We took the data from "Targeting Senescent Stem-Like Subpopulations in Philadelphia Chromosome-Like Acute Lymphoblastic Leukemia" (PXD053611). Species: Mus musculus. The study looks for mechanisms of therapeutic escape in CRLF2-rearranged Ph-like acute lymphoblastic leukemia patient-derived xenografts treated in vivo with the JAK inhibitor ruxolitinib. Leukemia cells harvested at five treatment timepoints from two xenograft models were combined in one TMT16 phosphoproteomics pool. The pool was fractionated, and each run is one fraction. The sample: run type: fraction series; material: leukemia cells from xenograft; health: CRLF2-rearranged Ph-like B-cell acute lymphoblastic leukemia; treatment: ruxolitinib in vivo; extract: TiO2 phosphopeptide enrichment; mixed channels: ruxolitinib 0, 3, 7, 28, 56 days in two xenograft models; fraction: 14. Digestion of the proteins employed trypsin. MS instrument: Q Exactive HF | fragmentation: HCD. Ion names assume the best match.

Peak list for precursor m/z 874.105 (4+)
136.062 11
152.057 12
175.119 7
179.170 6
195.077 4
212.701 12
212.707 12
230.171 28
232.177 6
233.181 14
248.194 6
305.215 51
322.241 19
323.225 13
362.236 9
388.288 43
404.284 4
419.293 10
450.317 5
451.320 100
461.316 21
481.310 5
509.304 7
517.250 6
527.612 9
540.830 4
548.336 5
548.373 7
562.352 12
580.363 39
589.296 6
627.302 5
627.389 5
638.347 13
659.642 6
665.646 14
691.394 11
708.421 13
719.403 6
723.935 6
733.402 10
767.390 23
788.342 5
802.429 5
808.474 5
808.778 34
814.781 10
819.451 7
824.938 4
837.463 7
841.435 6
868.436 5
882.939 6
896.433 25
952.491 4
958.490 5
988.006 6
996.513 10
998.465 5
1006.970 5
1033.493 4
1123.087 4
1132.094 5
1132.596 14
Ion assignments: 305.22 tag ion; 362.24 b1; 451.32 y1; 481.31 a2; 509.30 b2; 517.25 b6^2; 527.61 b8^3; 562.35 y2-18; 580.36 y2; 638.35 b3; 691.39 y3-17; 708.42 y3; 733.40 b7^2; 767.39 b4; 819.45 y4-18; 837.46 y4; 868.44 a5; 882.94 b10-98^2; 896.43 b5; 952.49 y5; 1033.49 b6
Possible sequences:
  [+304.2071]-GFEEEHK[+304.2071]DS[+79.9663]DDDS[+79.9663]S[+79.9663]DDEQEK[+304.2071] 0.95
Modifications: a TMTpro tag on the N-terminus, a TMTpro tag on K7, phosphorylation on S9, phosphorylation on S13, phosphorylation on S14 and a TMTpro tag on K20; Elemental formula: C116[13C]21H211N28[15N]6O65P3; Monoisotopic mass: 3492.3990 Da; Explained intensity: 47%; Order not shown by the fragments: S9-D15